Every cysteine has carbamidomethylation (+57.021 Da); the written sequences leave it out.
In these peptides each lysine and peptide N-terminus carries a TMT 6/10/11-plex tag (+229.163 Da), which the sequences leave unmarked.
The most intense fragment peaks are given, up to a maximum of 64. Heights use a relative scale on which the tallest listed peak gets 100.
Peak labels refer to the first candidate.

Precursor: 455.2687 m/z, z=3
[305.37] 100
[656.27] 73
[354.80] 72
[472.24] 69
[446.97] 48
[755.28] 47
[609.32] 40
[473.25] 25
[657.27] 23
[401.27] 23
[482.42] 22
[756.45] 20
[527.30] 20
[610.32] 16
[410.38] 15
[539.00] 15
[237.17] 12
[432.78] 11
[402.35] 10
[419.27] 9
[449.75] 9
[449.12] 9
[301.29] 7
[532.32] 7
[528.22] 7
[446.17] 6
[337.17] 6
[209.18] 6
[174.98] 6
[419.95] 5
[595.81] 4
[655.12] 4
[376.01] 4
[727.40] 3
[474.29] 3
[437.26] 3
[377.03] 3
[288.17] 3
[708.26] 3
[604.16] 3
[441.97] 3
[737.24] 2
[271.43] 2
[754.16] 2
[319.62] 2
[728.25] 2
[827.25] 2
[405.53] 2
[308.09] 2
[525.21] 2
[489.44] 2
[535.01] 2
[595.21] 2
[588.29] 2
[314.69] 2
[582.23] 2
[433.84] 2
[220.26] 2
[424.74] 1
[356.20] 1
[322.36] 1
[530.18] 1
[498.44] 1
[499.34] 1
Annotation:
174.98 → y1
288.17 → y2
401.27 → y3
472.24 → y4
609.32 → y5
305.37 → y5++
354.80 → y6++
419.27 → y7++
532.32 → y9++
301.29 → b1
527.30 → b3
656.27 → b4
755.28 → b5
446.97 → b6++
482.42 → b7++
539.00 → b8++
410.38 → y7-H2O++
449.12 → prec-H2O+++
473.25 → y4 M+1
528.22 → b3 M+1
610.32 → y5 M+1
657.27 → b4 M+1
756.45 → b5 M+1
Possible identities: {"APEEVHALLR": "confident"}
PTMs: only the fixed ones
Calculated monoisotopic mass: 1362.7822 Da
Precursor error: +1.5 ppm
Explained intensity: 83%
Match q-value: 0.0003
Source protein: Protein C-mannosyl-transferase DPY19L3 (DPY19L3, Q6ZPD9)
Position in protein: 619-628
Neutral mass: 1362.784 Da
Residues whose order the peaks leave open: P2-E3

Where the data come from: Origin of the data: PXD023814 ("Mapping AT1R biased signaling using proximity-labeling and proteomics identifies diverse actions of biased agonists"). Species sampled: Homo sapiens. Sample details: material: cells (streptavidin-enriched proximity-labeled proteins); genotype: doxycycline-inducible AT1R-APEX overexpression; extract: biotin-streptavidin enrichment; method: TMT multiplexed labeling, Orbitrap. The proteins were cleaved with trypsin. Fragmentation mode: CID. Expect fragment mass errors of up to 0.5 m/z.